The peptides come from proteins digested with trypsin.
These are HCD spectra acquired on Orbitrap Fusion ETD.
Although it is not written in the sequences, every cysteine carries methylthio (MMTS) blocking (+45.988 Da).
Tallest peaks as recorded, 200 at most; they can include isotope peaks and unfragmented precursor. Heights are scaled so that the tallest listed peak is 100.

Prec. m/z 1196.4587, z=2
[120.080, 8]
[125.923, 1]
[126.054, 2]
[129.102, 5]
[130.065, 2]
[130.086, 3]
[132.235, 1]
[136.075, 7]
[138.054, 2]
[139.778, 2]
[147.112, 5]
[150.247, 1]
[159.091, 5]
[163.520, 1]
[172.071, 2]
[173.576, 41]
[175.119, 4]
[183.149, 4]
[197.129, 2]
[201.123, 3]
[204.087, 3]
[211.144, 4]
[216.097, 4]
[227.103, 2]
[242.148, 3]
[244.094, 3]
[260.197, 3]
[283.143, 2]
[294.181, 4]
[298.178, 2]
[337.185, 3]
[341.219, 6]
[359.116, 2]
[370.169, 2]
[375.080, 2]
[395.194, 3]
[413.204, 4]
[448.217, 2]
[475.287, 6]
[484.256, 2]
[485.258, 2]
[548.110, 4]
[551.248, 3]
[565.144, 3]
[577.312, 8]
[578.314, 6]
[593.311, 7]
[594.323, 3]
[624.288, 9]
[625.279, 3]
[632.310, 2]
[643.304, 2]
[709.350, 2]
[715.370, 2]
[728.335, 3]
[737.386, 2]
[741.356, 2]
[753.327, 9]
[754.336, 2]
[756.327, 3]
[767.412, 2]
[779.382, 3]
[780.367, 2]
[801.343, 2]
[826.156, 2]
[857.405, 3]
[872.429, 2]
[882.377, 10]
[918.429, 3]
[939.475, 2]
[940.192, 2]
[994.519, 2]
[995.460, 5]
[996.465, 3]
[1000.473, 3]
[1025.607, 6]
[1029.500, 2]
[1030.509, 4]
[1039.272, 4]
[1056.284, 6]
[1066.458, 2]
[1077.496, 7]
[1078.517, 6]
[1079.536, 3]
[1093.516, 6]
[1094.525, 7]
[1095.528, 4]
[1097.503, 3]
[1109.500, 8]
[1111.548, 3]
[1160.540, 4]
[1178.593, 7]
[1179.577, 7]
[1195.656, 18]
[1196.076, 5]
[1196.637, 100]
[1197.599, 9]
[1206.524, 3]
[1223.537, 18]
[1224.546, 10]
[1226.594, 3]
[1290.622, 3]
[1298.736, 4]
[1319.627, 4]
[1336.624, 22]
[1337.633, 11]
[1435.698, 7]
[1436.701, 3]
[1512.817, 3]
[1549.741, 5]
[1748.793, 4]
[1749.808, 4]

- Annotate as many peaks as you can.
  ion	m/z
y1 +K	147.112
y2 +I	260.197
y4 +SQ	475.287
y5 +C	624.288
y6 +E	753.327
y7 +E	882.377
y8 +L	995.460
y9 +N	1109.500
y10 +N	1223.537
y11 +L	1336.624
y12 +V	1435.698
y13 +N	1549.741
b5	565.144
b9	1056.284
y1-H2O	129.102
y1-NH3	130.086
y10-NH3	1206.524
y12-H2O++	709.350
b5-NH3	548.110
b7-NH3	826.156
b8-NH3	940.192
b9-NH3	1039.272
y6 13C	754.336
y8 13C	996.465
y10 13C	1224.546
y11 13C	1337.633
y12 13C	1436.701

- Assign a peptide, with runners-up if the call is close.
    CGNEDCENVLNNLEECSQIK 0.99

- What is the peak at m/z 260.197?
  The peak at m/z 260.197 is y2: the last 2 residues (IK), charge 1+.

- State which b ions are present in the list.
  b5 and b9.